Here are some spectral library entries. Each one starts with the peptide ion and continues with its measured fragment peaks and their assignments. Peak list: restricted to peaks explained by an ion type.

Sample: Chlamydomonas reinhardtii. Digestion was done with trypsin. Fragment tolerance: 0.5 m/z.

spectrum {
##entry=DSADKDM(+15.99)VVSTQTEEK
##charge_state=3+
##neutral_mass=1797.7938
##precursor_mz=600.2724
ProductMz & relative abundance & label \\
439.58 & 25 & b8^2 \\
461.20 & 18 & y8^2 \\
480.32 & 22 & b9-H2O^2 \\
489.29 & 100 & b9^2 \\
506.27 & 11 & y4 \\
532.67 & 16 & b10^2 \\
634.29 & 7 & y5 \\
735.27 & 13 & y6 \\
736.26 & 5 & y6 M+1 \\
762.28 & 12 & b14^2 or b7-NH3 \\
763.47 & 13 & y13^2 \\
779.27 & 7 & b7 \\
798.97 & 35 & y14^2 \\
822.34 & 77 & y7 \\
823.39 & 25 & y7 M+1 \\
878.31 & 32 & b8 \\
879.42 & 12 & b8 M+1 \\
921.41 & 7 & y8 \\
977.41 & 6 & b9 \\
}
Probability: 99%

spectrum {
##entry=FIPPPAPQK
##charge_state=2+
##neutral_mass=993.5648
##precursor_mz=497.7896
ProductMz & relative abundance & label \\
233.19 & 3 & a2 \\
261.09 & 4 & b2 \\
367.76 & 100 & y7^2 \\
488.51 & 8 & p-H2O^2 \\
552.08 & 3 & b5 \\
734.38 & 10 & y7 \\
735.34 & 5 & y7 M+1 \\
}
Probability: 95%

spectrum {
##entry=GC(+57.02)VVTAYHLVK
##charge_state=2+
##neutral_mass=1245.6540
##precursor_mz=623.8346
ProductMz & relative abundance & label \\
218.04 & 24 & b2 \\
317.13 & 36 & b3 \\
416.24 & 19 & b4 \\
496.36 & 15 & y4 \\
515.47 & 32 & y9^2 \\
588.28 & 11 & b6 \\
614.96 & 71 & p-H2O^2 \\
659.40 & 34 & y5 \\
730.49 & 37 & y6 \\
731.51 & 12 & y6 M+1 \\
831.51 & 100 & y7 \\
832.54 & 45 & y7 M+1 \\
930.60 & 83 & y8 \\
931.55 & 31 & y8 M+1 \\
1001.54 & 19 & b9 \\
1029.65 & 28 & y9 \\
1030.64 & 15 & y9 M+1 \\
1100.60 & 24 & b10 \\
1101.55 & 17 & b10 M+1 \\
}
Probability: 99%